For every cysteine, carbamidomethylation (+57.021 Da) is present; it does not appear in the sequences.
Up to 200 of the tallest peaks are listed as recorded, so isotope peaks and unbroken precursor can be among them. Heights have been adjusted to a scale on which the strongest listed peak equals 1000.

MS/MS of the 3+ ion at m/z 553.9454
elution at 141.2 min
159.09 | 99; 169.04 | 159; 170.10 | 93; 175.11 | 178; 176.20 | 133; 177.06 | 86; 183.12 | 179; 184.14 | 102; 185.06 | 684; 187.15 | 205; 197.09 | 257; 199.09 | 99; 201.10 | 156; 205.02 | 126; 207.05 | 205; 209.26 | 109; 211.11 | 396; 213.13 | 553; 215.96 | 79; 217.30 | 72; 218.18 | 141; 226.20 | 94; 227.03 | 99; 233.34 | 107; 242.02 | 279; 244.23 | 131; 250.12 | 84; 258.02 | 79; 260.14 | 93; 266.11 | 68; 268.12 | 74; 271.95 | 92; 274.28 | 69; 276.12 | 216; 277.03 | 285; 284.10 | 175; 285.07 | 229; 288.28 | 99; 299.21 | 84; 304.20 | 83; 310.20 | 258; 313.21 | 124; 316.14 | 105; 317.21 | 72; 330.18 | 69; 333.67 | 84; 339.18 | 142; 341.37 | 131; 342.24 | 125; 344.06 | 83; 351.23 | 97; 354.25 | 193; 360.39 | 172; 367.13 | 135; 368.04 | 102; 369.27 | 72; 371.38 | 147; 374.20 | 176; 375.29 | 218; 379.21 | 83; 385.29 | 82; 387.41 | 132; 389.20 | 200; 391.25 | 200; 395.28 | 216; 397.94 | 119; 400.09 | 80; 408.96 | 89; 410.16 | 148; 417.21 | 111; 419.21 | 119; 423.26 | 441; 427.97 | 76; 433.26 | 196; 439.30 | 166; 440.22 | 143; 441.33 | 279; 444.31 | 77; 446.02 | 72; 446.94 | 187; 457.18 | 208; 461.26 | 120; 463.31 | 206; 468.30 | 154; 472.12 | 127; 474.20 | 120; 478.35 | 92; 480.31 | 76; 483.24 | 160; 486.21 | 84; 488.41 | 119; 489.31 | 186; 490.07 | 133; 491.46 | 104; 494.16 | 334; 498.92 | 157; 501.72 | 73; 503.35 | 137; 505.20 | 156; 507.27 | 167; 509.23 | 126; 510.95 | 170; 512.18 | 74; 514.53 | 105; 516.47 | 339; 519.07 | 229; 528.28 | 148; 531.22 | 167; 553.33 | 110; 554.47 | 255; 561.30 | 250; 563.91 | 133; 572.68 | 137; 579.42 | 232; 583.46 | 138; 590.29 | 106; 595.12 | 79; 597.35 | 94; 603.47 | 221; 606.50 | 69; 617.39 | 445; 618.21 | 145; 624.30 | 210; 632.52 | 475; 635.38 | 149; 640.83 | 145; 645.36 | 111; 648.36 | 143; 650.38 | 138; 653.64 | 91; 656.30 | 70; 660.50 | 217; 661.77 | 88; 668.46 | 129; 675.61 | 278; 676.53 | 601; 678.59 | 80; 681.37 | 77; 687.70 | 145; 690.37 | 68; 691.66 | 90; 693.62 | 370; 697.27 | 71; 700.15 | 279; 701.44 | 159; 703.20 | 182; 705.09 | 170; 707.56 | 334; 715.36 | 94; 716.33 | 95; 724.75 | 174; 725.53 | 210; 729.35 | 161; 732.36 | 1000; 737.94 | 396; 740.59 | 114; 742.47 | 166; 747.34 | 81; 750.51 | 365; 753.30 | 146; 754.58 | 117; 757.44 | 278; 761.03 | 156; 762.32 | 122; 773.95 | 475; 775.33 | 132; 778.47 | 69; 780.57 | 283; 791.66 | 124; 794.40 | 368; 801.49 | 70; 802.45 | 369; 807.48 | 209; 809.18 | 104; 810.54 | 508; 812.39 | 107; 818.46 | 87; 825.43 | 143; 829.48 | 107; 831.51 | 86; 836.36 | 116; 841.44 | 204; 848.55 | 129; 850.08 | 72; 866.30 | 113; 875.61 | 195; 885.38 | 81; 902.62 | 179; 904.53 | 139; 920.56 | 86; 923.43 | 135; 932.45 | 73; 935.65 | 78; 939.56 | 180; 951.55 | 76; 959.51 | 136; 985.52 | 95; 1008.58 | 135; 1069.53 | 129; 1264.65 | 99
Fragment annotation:
mz,ion
276.12,y2 +EK
423.26,y3 +F
707.56,y5 +FH
794.40,y6 +S
923.43,y7 +E
632.52,y10++ +PGW
725.53,y12++ +VS
773.95,y13++ +P
516.47,y13+++
211.11,b2 +IP
310.20,b3 +V
494.16,b5 +SP
757.44,b13++
690.37,y5-NH3
379.21,b4-H2O
183.12,a2
159.09,immonium W
Possible peptides:
- IPVSPGWESFHFEK | very high
PTMs: none
Elemental formula: C80H110N18O21
Calculated monoisotopic mass: 1658.8093 Da
Error: +3.1 ppm
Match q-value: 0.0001
Neutral mass: 1658.814 Da
Order not shown by the fragments: G6-W7, F10-H11

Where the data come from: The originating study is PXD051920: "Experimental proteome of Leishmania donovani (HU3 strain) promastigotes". The sample was taken from Leishmania donovani. Enzymatic digestion was performed using trypsin. MS/MS acquired on LTQ Orbitrap Velos. Fragment tolerance: 0.5 m/z.